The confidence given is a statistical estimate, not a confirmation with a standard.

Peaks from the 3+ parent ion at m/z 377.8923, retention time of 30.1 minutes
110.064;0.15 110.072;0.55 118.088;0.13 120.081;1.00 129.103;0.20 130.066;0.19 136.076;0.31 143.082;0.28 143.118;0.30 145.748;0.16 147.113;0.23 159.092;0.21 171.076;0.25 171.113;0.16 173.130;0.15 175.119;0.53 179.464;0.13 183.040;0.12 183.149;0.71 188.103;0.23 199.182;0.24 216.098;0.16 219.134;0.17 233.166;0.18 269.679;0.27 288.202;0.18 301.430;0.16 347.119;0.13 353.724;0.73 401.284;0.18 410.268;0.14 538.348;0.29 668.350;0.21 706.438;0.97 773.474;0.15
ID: NTPLPAHLLR
Certainty: near certain
Chemical formula: C51H86N16O13
Precursor mass error: -0.8 ppm
Bond coverage: 7 of 9
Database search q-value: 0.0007
Taxon: Danio rerio
Precursor neutral mass: 1130.655 Da
Order not fixed by the main ion series: N1-T2, P5-A6
Fragment annotation: {"706.44": "y6", "353.72": "y6++", "110.07": "imm H", "175.12": "y1", "538.35": "y4", "269.68": "y4++", "188.10": "a2", "401.28": "y3", "288.20": "y2", "216.10": "b2", "410.27": "y7++"}

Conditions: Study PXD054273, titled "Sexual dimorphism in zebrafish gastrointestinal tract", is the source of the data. The sample material stems from Danio rerio. Sample details: material: gastrointestinal tract. The sample was digested using trypsin. Peptides were fragmented with HCD and the spectra were recorded on Q Exactive HF.